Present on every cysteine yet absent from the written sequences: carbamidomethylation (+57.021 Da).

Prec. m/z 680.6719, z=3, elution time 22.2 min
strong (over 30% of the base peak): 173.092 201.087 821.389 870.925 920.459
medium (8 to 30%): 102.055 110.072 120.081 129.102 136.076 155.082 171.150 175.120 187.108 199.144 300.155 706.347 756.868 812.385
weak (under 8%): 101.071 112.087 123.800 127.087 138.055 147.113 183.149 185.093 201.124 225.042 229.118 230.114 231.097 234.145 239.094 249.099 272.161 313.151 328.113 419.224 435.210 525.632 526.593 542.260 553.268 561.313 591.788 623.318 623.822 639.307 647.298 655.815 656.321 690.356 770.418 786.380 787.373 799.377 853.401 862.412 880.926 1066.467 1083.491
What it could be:
  AEVVETTQVYTEEETRR (firm, 99%)
Mods: none
Monoisotopic mass: 2038.9807 Da
Bonds covered: 12 of 16
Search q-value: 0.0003
Protein: Plectin (PLEC, Q15149)
Organism: Homo sapiens
Precursor neutral mass: 2038.994 Da
Matched peaks: y1 (175.12) | y4 (561.31) | y5 (690.36) | y7 (920.46) | y8 (1083.49) | y8^2+ (542.26) | y9^2+ (591.79) | y10^2+ (655.82) | y11^2+ (706.35) | y12^2+ (756.87) | y13^2+ (821.39) | y14^2+ (870.93) | b2 (201.09) | b3 (300.16) | y8-NH3 (1066.47) | y10-NH3^2+ (647.30) | y13-H2O^2+ (812.39) | y14-NH3^2+ (862.41) | a2 (173.09) | a3 (272.16) | int(VV-CO) (171.15) | int(VV) (199.14) | int(EV-CO) (201.12) | int(EV) (229.12) | int(TQ) (230.11) | int(ET) (231.10) | imm Q (101.07) | imm E (102.06) | imm R-NH3 (112.09) | imm Y (136.08) | y10^2+ isotope (656.32)

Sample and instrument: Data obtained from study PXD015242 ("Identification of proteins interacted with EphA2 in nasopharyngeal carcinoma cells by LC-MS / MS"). Sampled organism(s): Homo sapiens. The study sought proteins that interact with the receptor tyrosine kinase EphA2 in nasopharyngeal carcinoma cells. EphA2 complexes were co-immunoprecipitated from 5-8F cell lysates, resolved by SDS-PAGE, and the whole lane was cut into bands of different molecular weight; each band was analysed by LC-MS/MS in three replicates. Recorded for this sample: strain: 5-8F nasopharyngeal carcinoma cell line; material: cell lysate; health: nasopharyngeal carcinoma; extract: anti-EphA2 co-immunoprecipitate, SDS-PAGE in-gel tryptic digest. The proteins were cleaved with trypsin. Fragmentation was carried out by HCD, with Q Exactive as the instrument.